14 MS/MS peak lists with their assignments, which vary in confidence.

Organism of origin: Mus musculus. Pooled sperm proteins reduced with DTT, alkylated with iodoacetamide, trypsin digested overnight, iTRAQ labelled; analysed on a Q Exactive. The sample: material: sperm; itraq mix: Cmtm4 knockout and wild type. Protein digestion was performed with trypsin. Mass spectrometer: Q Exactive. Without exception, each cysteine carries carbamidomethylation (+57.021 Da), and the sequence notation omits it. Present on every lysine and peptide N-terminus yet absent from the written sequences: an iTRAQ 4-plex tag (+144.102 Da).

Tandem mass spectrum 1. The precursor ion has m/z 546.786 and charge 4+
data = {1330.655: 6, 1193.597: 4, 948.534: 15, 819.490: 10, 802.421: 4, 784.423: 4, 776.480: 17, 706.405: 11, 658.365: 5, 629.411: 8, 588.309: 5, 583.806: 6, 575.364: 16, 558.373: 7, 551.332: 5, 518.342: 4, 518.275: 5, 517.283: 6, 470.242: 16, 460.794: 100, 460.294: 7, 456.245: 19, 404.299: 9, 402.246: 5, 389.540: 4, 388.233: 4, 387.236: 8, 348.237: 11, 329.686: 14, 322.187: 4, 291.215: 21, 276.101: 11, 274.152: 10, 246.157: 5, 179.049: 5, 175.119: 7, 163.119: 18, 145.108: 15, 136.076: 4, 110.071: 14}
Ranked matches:
  IREDGSHINIIKDEPC: good
Formula: C87[13C]6H154N26[15N]2O30S
Precursor neutral mass: 2183.115 Da
Peak assignments: 110.071: H immonium; 145.108: whole tag; 179.049: y1; 276.101: y2; 329.686: b4(2+); 389.540: b9(3+); 470.242: b7(2+); 518.275: b8-17(2+); 583.806: b9(2+); 658.365: b4; 802.421: b6

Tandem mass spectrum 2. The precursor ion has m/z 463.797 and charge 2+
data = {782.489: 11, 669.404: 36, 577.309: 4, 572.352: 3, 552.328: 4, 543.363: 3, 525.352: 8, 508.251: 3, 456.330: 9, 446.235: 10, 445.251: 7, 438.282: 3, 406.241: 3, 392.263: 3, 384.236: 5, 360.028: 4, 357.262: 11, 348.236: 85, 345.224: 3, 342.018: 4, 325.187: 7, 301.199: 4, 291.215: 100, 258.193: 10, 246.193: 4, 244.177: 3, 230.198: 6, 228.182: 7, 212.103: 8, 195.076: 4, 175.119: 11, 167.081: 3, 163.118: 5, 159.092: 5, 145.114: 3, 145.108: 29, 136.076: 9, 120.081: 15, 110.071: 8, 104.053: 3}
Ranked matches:
  LPNLLGR: firm
Formula: C39[13C]3H75N12[15N]O10
Precursor neutral mass: 925.579 Da
Peak assignments: 145.108: whole tag; 175.119: y1; 230.198: a1; 258.193: b1; 345.224: y3; 572.352: y5; 669.404: y6

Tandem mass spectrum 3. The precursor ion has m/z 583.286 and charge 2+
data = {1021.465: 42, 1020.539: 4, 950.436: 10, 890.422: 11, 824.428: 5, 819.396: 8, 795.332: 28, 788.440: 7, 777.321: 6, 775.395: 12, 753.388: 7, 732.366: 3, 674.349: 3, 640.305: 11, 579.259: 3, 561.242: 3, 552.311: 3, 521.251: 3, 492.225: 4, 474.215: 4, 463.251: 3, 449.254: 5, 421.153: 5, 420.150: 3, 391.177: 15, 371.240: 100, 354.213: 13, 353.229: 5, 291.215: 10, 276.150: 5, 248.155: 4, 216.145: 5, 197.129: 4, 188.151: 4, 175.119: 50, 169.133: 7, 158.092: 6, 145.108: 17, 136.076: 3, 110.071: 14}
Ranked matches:
  MDTSTDPVR: firm
Formula: C44[13C]3H80N13[15N]O18S
Precursor neutral mass: 1164.557 Da
Peak assignments: 145.108: whole tag; 158.092: y1-17; 169.133: int. PV-28; 175.119: y1; 197.129: int. PV; 248.155: a1; 276.150: b1; 353.229: y3-18; 354.213: y3-17; 371.240: y3; 391.177: b2; 474.215: b3-18; 492.225: b3; 561.242: b4-18; 579.259: b4; 674.349: y6; 775.395: y7; 777.321: b6-18; 795.332: b6; 890.422: y8

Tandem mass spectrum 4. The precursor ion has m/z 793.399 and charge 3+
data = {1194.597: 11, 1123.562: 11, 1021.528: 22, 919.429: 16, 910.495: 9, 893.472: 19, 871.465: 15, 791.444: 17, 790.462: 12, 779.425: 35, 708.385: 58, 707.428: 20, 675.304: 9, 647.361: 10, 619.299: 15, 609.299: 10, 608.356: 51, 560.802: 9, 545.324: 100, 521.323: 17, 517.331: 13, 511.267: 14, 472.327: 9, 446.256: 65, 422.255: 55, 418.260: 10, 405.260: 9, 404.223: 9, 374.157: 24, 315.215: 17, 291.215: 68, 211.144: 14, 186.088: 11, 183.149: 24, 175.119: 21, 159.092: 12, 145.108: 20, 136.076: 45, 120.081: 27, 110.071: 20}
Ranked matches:
  GLMVYANQVASDMM[+15.9949]VSVMK: tentative
  GLMVYANQVASDM[+15.9949]MVSVMK: tentative
Too few site-determining ions to place the modification firmly.
Precursor neutral mass: 2377.175 Da
Peak assignments for the leading candidate: 136.076: Y immonium; 145.108: whole tag; 186.088: int. AN; 291.215: y1; 315.215: b2; 418.260: a3; 422.255: y2; 446.256: b3; 517.331: a4; 521.323: y3; 545.324: b4; 608.356: y4; 707.428: y5; 708.385: b5; 779.425: b6; 790.462: y6-64; 893.472: b7; 1021.528: b8; 1123.562: y9-64; 1194.597: y10-64

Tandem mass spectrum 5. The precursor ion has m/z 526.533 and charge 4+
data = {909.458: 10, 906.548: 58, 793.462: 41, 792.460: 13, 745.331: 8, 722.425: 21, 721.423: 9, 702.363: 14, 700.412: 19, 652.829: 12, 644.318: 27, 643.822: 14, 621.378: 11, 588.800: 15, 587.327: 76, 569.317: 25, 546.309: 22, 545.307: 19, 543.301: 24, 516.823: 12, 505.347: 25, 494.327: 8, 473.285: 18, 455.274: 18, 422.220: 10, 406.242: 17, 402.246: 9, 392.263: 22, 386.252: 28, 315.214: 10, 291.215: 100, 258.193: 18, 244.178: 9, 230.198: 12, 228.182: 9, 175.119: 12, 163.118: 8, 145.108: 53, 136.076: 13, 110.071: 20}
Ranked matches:
  VAASNIVQMKDDHDK: firm
Formula: C81[13C]9H151N24[15N]3O28S
Precursor neutral mass: 2102.103 Da
Peak assignments: 110.071: H immonium; 145.108: whole tag; 244.178: b1; 291.215: y1; 315.214: b2; 386.252: b3; 406.242: y2; 455.274: b4-18; 473.285: b4; 543.301: y3; 569.317: b5-18; 587.327: b5; 588.800: y7(2+); 643.822: y8-18(2+); 644.318: y8-17(2+); 652.829: y8(2+); 700.412: b6; 702.363: y9(2+)

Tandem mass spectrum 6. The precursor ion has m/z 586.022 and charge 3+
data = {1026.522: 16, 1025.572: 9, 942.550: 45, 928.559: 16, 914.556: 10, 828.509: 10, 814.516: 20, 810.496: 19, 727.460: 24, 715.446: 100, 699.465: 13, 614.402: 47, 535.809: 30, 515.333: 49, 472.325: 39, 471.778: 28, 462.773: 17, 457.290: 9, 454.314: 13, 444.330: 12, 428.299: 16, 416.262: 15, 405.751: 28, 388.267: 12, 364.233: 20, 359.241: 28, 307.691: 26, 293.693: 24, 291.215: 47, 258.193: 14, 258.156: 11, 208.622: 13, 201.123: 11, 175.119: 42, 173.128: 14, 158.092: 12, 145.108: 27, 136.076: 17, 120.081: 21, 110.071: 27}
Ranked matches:
  RDVVLTNVTVVQLR: firm
Formula: C74[13C]3H138N23[15N]O22
Precursor neutral mass: 1755.044 Da
Peak assignments: 145.108: whole tag; 158.092: y1-17; 173.128: int. VT-28; 175.119: y1; 201.123: int. VT; 208.622: b2(2+); 258.156: b3(2+); 307.691: b4(2+); 364.233: b5(2+); 405.751: b6-18(2+); 416.262: y3; 462.773: b7-18(2+); 471.778: b7(2+); 515.333: y4; 614.402: y5; 699.465: a5; 715.446: y6; 727.460: b5; 810.496: b6-18; 814.516: y7; 828.509: b6; 914.556: a7; 928.559: y8; 942.550: b7

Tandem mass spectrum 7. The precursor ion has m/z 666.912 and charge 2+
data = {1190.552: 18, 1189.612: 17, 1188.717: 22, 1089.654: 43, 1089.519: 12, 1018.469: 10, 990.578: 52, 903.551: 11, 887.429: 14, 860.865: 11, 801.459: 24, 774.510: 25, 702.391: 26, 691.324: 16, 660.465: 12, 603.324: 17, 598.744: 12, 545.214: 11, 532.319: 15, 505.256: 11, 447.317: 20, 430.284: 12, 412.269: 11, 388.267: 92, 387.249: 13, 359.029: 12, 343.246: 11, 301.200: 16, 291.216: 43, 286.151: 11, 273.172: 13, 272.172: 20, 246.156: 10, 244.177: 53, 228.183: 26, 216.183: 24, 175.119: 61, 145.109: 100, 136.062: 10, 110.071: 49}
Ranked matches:
  VVSEGGKPK: firm
Formula: C51[13C]9H105N14[15N]3O16
Precursor neutral mass: 1331.809 Da
Peak assignments: 145.109: whole tag; 216.183: a1; 244.177: b1; 291.216: y1; 343.246: b2; 387.249: int. GGK; 388.267: y2; 412.269: b3-18; 430.284: b3; 660.465: y3; 774.510: y5; 903.551: y6; 990.578: y7; 1089.654: y8

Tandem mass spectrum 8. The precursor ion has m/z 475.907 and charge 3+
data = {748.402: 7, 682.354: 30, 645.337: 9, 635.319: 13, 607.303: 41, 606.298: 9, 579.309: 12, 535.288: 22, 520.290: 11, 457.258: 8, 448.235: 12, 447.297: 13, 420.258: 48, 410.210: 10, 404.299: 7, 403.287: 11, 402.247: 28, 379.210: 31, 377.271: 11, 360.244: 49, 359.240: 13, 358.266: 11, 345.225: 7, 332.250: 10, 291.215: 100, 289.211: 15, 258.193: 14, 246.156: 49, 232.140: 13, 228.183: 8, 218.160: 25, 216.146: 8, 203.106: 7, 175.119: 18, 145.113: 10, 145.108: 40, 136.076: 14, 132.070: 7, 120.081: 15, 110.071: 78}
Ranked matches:
  SFPMHFDEK: firm
Formula: C60[13C]6H96N14[15N]2O17S
Precursor neutral mass: 1424.699 Da
Peak assignments: 110.071: H immonium; 120.081: F immonium; 145.108: whole tag; 232.140: b1; 291.215: y1; 379.210: b2; 402.247: y2-18; 410.210: y5(2+); 420.258: y2; 535.288: y3; 579.309: a4; 607.303: b4; 682.354: y4

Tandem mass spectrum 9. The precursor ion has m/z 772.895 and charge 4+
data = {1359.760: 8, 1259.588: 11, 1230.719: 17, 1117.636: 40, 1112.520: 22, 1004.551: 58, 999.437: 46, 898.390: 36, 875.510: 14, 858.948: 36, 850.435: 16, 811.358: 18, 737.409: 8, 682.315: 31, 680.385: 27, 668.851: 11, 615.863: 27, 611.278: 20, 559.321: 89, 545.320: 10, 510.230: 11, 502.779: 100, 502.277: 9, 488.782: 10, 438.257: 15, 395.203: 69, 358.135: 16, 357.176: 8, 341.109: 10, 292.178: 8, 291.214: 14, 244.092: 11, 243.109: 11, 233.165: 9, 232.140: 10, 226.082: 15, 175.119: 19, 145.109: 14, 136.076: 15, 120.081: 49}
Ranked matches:
  KLSEEEILENQDLFLTSEATDYGR: firm
Formula: C129[13C]6H214N32[15N]2O48
Precursor neutral mass: 3087.551 Da
Peak assignments: 120.081: F immonium; 136.076: Y immonium; 145.109: whole tag; 175.119: y1; 226.082: int. EN-18; 232.140: y2; 243.109: int. NQ; 244.092: int. EN; 357.176: int. LEN; 358.135: int. NQD; 395.203: y3; 438.257: b5(2+); 502.779: b6(2+); 510.230: y4; 559.321: b7(2+); 611.278: y5; 615.863: b8(2+); 680.385: b9(2+); 682.315: y6; 737.409: b10(2+); 811.358: y7; 850.435: b12-17(2+); 858.948: b12(2+); 875.510: b5; 898.390: y8; 999.437: y9; 1004.551: b6; 1112.520: y10; 1117.636: b7; 1230.719: b8; 1259.588: y11; 1359.760: b9

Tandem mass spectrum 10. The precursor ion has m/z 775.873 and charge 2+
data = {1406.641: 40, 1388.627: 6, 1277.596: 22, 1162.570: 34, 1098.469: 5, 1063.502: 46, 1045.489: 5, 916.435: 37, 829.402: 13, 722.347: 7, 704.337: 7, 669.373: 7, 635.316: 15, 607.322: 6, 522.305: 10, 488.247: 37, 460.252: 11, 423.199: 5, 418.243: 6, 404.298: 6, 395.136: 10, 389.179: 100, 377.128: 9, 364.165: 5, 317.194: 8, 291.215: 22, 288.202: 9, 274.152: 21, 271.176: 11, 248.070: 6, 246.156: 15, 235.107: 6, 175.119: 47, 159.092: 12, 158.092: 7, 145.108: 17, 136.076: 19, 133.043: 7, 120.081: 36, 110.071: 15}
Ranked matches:
  EDVFSCFSFLR: firm
Formula: C68[13C]3H103N16[15N]O20S
Precursor neutral mass: 1549.731 Da
Peak assignments: 120.081: F immonium; 133.043: C(cam) immonium; 145.108: whole tag; 158.092: y1-17; 175.119: y1; 235.107: int. FS; 246.156: a1; 248.070: int. SC; 271.176: y2-17; 274.152: b1; 288.202: y2; 377.128: int. FSC-18; 389.179: b2; 395.136: int. FSC; 418.243: y3-17; 460.252: a3; 488.247: b3; 522.305: y4; 607.322: a4; 635.316: b4; 669.373: y5; 704.337: b5-18; 722.347: b5; 829.402: y6; 916.435: y7; 1045.489: y8-18; 1063.502: y8; 1098.469: b8-18; 1162.570: y9; 1277.596: y10

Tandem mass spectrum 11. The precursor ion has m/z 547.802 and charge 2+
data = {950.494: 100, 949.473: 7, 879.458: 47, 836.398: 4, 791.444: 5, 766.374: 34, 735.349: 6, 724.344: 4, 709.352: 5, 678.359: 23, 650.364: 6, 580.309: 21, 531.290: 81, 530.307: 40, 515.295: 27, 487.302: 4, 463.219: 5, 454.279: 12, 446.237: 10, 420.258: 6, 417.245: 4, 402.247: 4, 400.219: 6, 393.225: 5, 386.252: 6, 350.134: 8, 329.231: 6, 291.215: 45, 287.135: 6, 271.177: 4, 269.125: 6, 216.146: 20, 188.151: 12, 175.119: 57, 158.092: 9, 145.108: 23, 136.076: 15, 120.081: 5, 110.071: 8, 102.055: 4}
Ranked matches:
  ALGEYLER: firm
Formula: C46[13C]3H79N12[15N]O15
Precursor neutral mass: 1093.589 Da
Peak assignments: 102.055: E immonium; 136.076: Y immonium; 145.108: whole tag; 158.092: y1-17; 175.119: y1; 188.151: a1; 216.146: b1; 287.135: y2-17; 329.231: b2; 350.134: int. GEY; 386.252: b3; 400.219: y3-17; 417.245: y3; 463.219: int. LGEY; 487.302: a4; 515.295: b4; 580.309: y4; 650.364: a5; 678.359: b5; 709.352: y5; 766.374: y6; 791.444: b6; 879.458: y7

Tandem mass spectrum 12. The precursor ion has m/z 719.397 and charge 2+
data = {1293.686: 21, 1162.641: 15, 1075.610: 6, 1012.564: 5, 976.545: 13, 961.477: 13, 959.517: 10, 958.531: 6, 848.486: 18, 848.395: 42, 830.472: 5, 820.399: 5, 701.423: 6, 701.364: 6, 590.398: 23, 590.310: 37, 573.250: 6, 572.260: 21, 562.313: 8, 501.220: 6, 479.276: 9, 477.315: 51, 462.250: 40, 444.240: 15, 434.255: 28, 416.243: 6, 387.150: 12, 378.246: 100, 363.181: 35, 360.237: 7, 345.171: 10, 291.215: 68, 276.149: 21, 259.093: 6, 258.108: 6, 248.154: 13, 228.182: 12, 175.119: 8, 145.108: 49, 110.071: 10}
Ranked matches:
  MSVQEEIVSK: firm
Formula: C56[13C]6H108N14[15N]2O20S
Precursor neutral mass: 1436.779 Da
Peak assignments: 145.108: whole tag; 248.154: a1; 258.108: int. QE; 259.093: int. EE; 276.149: b1; 291.215: y1; 345.171: b2-18; 360.237: y2-18; 363.181: b2; 378.246: y2; 387.150: int. QEE; 434.255: a3; 444.240: b3-18; 462.250: b3; 477.315: y3; 562.313: a4; 590.310: b4; 590.398: y4; 820.399: a6; 830.472: y6-18; 848.395: b6; 848.486: y6; 958.531: y7-18; 959.517: y7-17; 961.477: b7; 976.545: y7; 1075.610: y8; 1162.641: y9

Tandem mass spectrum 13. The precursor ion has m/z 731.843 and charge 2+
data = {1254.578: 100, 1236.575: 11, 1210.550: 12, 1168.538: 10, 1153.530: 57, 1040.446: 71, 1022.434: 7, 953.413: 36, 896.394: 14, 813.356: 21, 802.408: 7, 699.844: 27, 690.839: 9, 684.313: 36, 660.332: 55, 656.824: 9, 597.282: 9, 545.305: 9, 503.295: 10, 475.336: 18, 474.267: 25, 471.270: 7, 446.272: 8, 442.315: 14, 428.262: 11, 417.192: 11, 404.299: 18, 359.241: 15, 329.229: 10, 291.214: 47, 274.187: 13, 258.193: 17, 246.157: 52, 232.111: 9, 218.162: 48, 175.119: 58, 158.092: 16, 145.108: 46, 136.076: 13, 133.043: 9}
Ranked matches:
  TLSGM[+15.9949]ESYCVR: firm
Formula: C57[13C]3H99N16[15N]O21S2
Precursor neutral mass: 1461.671 Da
Peak assignments: 133.043: C(cam) immonium; 136.076: Y immonium; 145.108: whole tag; 158.092: y1-17; 175.119: y1; 218.162: a1; 246.157: b1; 274.187: y2; 359.241: b2; 417.192: y3-17; 428.262: b3-18; 446.272: b3; 503.295: b4; 597.282: y4; 684.313: y5; 699.844: prec-64(2+); 802.408: b7-64; 813.356: y6; 896.394: y7-64; 953.413: y8-64; 1040.446: y9-64; 1153.530: y10-64

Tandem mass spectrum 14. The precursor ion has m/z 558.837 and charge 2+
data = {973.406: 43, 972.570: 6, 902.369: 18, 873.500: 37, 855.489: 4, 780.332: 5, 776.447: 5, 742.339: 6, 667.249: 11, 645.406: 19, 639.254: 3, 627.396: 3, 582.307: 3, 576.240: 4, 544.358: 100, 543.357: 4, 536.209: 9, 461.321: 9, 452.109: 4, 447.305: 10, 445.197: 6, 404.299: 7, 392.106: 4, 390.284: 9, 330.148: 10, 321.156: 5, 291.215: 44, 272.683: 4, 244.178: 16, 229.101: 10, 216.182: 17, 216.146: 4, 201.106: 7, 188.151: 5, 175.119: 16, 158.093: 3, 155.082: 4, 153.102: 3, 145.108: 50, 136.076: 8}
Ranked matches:
  VPMTPGVK: firm
Formula: C45[13C]6H89N11[15N]2O12S
Precursor neutral mass: 1115.659 Da
Peak assignments: 145.108: whole tag; 155.082: int. PG; 201.106: int. PM-28; 216.182: a1; 229.101: int. PM; 244.178: b1; 272.683: y4(2+); 291.215: y1; 330.148: int. PMT; 390.284: y2; 447.305: y3; 544.358: y4; 627.396: y5-18; 645.406: y5; 776.447: y6; 855.489: y7-18; 873.500: y7